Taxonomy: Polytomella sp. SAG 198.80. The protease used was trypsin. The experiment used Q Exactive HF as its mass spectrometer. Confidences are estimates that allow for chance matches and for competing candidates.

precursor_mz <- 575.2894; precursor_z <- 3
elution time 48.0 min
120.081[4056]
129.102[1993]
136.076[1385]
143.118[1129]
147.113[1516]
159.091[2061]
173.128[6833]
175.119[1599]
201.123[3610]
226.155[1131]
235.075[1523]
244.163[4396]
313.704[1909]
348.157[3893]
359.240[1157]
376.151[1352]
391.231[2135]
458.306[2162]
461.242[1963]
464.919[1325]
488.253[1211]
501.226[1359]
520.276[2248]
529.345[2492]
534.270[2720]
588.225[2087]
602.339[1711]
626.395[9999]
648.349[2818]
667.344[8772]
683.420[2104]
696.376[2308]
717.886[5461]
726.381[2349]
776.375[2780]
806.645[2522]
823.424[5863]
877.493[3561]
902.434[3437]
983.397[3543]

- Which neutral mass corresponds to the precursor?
  Take the m/z, subtract 1.00728, multiply what remains by 3, and you get 1722.846 Da.

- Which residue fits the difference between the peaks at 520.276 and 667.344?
  gap=147.068; residue=phenylalanine (F); residue mass=147.068

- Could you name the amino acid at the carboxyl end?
  Residue: lysine (K).

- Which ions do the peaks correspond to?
    147.113 y1 +K
  244.163 y2 +P
  391.231 y3 +F
  520.276 y4 +E
  667.344 y5 +F
  823.424 y7 +GV
  534.270 y9^2+ +PM[Oxidation]
  201.123 b2 +TV
  129.102 y1-H2O
  226.155 y2-H2O
  173.128 a2
  120.081 immonium F
  159.091 immonium W

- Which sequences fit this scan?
  TVVWNGPM[Oxidation]GVFEFPK (high)

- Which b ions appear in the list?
  b2.